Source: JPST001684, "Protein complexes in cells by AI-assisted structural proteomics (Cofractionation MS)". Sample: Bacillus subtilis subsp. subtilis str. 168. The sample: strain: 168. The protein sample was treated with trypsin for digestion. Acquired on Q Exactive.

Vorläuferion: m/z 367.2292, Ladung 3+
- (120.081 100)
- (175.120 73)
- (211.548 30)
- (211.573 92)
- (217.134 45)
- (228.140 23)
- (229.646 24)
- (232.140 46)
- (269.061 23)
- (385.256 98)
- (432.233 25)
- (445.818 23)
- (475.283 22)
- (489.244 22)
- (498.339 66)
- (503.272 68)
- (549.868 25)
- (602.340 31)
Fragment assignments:
m/z 175.120: y1 +R
m/z 385.256: y3 +PL
m/z 498.339: y4 +L
m/z 432.233: b3 +RFQ
m/z 503.272: b4 +A
m/z 602.340: b5 +V
m/z 120.081: imm(F)
Candidates, best first:
1) RFQAVLPLR - 99%
Modifications: none
Chemical formula: C51H86N16O11
Theoretical neutral mass: 1098.6662 Da
Mass error: -0.4 ppm
Cleavages seen: 5 of 8
Neutral mass: 1098.666 Da